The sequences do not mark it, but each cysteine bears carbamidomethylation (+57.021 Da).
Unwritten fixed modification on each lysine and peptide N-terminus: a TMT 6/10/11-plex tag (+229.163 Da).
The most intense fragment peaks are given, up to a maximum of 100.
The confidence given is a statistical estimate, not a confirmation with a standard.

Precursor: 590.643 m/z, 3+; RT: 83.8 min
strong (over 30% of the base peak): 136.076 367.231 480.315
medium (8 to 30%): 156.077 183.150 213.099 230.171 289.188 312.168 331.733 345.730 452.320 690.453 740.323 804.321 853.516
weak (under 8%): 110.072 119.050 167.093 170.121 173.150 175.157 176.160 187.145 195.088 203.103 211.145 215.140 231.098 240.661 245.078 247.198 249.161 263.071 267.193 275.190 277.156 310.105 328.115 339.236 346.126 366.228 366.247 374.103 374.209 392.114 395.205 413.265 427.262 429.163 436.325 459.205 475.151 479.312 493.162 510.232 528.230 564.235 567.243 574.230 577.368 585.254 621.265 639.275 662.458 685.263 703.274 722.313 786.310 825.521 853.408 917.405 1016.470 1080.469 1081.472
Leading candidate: HIPIYITEDM[Oxidation]VGH
Probability correct: 99%
Matched intensity: 91%
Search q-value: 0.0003
Protein: Small ribosomal subunit protein uS19 (rpsS, B8G1X0)
Observed mass: 1768.907 Da
Order taken from the database: none
Assigned peaks: 110.072 -> immonium H, 136.076 -> immonium Y, 156.077 -> y1+, 183.150 -> int IP-CO, 187.145 -> int IT-CO, 195.088 -> y2-H2O+, 203.103 -> int TE-CO, 211.145 -> int IP, 213.099 -> y2+, 215.140 -> int IT, 230.171 -> tag ion, 231.098 -> int TE, 240.661 -> b2++, 245.078 -> int ED, 249.161 -> int IY-CO, 263.071 -> int DM[Oxidation], 277.156 -> int IY, 289.188 -> b3++, 312.168 -> y3+, 328.115 -> int TED-H2O, 339.236 -> a1+, 345.730 -> b4++, 346.126 -> int TED, 367.231 -> b1+, 374.103 -> int EDM[Oxidation]-H2O, 374.209 -> int PIY, 392.114 -> int EDM[Oxidation], 395.205 -> y4-CH4SO+, 427.262 -> b5++, 452.320 -> a2+, 459.205 -> y4+, 480.315 -> b2+, 493.162 -> int TEDM[Oxidation], 510.232 -> y5-CH4SO+, 574.230 -> y5+, 577.368 -> b3+, 639.275 -> y6-CH4SO+, 662.458 -> a4+, 685.263 -> y6-H2O+, 690.453 -> b4+, 703.274 -> y6+, 740.323 -> y7-CH4SO+, 786.310 -> y7-H2O+, 804.321 -> y7+, 825.521 -> a5+, 853.408 -> y8-CH4SO+, 853.516 -> b5+, 917.405 -> y8+, 1016.470 -> y9-CH4SO+, 1080.469 -> y9+, 1081.472 -> y9+ M+1

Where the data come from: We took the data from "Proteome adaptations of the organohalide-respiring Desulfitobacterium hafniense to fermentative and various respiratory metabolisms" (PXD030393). The biological source of the sample is Desulfitobacterium hafniense DCB-2. Sample conditions: strain: DCB-2; material: cells; extract: OFF-Gel peptide fraction; fraction: 04. Digestion enzyme: trypsin. Fragmentation was carried out by HCD, with Orbitrap Fusion Lumos as the instrument.